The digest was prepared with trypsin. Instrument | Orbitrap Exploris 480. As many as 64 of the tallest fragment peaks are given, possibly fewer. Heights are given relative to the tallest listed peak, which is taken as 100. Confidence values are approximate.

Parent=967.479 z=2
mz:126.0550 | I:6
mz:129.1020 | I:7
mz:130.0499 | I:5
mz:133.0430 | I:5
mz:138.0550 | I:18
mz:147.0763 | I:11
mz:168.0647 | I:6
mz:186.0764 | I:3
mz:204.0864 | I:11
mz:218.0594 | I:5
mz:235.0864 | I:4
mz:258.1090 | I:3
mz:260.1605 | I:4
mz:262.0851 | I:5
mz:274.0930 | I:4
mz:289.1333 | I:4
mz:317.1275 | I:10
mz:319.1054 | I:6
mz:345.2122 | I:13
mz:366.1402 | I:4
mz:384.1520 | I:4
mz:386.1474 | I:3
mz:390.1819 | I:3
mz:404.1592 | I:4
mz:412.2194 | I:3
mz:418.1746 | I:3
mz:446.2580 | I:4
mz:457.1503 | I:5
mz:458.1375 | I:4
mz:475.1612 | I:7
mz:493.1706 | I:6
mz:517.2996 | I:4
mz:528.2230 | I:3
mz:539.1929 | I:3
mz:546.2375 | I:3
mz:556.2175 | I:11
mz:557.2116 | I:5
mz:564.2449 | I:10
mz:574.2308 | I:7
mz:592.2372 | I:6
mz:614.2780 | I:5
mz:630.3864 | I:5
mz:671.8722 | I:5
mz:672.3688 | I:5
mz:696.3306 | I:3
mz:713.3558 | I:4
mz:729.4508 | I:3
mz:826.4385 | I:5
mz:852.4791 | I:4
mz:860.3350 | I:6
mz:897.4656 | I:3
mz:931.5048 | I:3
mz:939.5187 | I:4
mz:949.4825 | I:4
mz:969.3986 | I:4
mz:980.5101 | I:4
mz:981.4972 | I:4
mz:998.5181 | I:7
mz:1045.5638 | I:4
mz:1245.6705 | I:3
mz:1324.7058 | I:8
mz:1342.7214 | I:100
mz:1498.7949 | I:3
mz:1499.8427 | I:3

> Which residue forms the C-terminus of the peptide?
Lysine, K.

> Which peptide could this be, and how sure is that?
SSTC[+57.0215]GVPSLNSDVIATPTK
Probability: 99%

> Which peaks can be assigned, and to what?
1342.7214 y13
345.2122 y3
147.0763 a2
564.2449 a6
317.1275 internal-C[+57.0215]GV
1324.7058 y13-H2O
574.2308 b6-H2O
475.1612 b5-H2O
129.1020 y1-H2O
319.1054 internal-TC[+57.0215]G
493.1706 b5
592.2372 b6
672.3688 y13++ 13C
630.3864 y6
614.2780 internal-PSLNSD
671.8722 y13++
218.0594 internal-C[+57.0215]G
133.0430 immonium C(cam)
262.0851 internal-TC[+57.0215]
446.2580 y4
1045.5638 y10
517.2996 y5
1498.7949 y15
931.5048 y9
258.1090 b3-H2O
729.4508 y7
412.2194 internal-PSLN
418.1746 internal-TC[+57.0215]GV
1245.6705 y12